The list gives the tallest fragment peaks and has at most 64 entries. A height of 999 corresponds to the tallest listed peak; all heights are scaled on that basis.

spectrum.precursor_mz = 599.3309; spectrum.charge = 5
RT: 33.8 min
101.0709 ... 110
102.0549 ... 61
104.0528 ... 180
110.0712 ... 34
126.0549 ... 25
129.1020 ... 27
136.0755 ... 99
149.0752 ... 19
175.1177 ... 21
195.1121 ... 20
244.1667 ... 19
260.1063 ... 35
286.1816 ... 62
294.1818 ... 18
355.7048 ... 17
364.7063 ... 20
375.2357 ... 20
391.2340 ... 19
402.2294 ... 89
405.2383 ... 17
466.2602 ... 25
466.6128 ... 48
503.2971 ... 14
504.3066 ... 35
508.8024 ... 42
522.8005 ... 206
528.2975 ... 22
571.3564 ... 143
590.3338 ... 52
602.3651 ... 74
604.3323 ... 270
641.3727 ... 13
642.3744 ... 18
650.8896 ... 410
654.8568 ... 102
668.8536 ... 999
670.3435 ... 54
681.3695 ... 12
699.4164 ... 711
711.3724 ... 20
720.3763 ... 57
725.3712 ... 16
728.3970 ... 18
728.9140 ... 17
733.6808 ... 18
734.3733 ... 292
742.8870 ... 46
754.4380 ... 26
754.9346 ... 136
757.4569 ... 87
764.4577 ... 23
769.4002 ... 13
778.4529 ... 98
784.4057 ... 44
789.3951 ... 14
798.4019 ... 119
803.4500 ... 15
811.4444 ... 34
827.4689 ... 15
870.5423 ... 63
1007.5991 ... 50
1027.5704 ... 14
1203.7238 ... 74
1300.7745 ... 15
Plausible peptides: {"IRYRVDGALYEMQPPPVHLSVPVISR": 0.99}
Modified residues: none | Matched intensity: 85% | Backbone bonds with an ion: 15 of 25 | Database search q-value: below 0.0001 | From protein: Type II secretion system protein E (Amuc_1585, B2ULL8) | Residues: 202-227 | Protein's organism: Akkermansia muciniphila | Precursor neutral mass: 2991.618 Da | Residues whose order the peaks leave open: I1-D6, G7-A8, P16-V17, S20-V21, P22-V23, I24-S25
Interpreted peaks:
101.0709 ... 110 (immonium Q)
102.0549 ... 61 (immonium E)
104.0528 ... 180 (immonium M)
110.0712 ... 34 (immonium H)
126.0549 ... 25 (?)
129.1020 ... 27 (?)
136.0755 ... 99 (immonium Y)
149.0752 ... 19 (?)
175.1177 ... 21 (y1)
195.1121 ... 20 (int PP)
244.1667 ... 19 (?)
260.1063 ... 35 (int MQ)
286.1816 ... 62 (y5²⁺)
294.1818 ... 18 (int PPV)
355.7048 ... 17 (?)
364.7063 ... 20 (?)
375.2357 ... 20 (y3)
391.2340 ... 19 (int PPPV)
402.2294 ... 89 (b6²⁺)
405.2383 ... 17 (?)
466.2602 ... 25 (b8²⁺)
466.6128 ... 48 (y13³⁺)
503.2971 ... 14 (?)
504.3066 ... 35 (y9²⁺)
508.8024 ... 42 (?)
522.8005 ... 206 (b9²⁺)
528.2975 ... 22 (?)
571.3564 ... 143 (y5)
590.3338 ... 52 (?)
602.3651 ... 74 (y11²⁺)
604.3323 ... 270 (b10²⁺)
641.3727 ... 13 (int PPPVHL)
642.3744 ... 18 (y12-NH3²⁺)
650.8896 ... 410 (y12²⁺)
654.8568 ... 102 (?)
668.8536 ... 999 (b11²⁺)
670.3435 ... 54 (?)
681.3695 ... 12 (?)
699.4164 ... 711 (y13²⁺)
711.3724 ... 20 (?)
720.3763 ... 57 (?)
725.3712 ... 16 (b12-H2O²⁺)
728.3970 ... 18 (?)
728.9140 ... 17 (?)
733.6808 ... 18 (?)
734.3733 ... 292 (b12²⁺)
742.8870 ... 46 (?)
754.4380 ... 26 (y14-H2O²⁺)
754.9346 ... 136 (y14-NH3²⁺)
757.4569 ... 87 (y7)
764.4577 ... 23 (?)
769.4002 ... 13 (?)
778.4529 ... 98 (?)
784.4057 ... 44 (?)
789.3951 ... 14 (b13-H2O²⁺)
798.4019 ... 119 (b13²⁺)
803.4500 ... 15 (b6)
811.4444 ... 34 (?)
827.4689 ... 15 (?)
870.5423 ... 63 (y8)
1007.5991 ... 50 (y9)
1027.5704 ... 14 (b9-NH3)
1203.7238 ... 74 (y11)
1300.7745 ... 15 (y12)

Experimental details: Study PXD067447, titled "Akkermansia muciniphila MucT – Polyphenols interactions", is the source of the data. In terms of species, the sample is from Akkermansia muciniphila ATCC BAA-835. Sample details: strain: MucT (ATCC BAA-835); material: cells; medium: basal medium; treatment: vehicle control; time: 12 h. The enzyme used for digestion was trypsin. MS2 spectra: HCD, acquired on Orbitrap Exploris 480.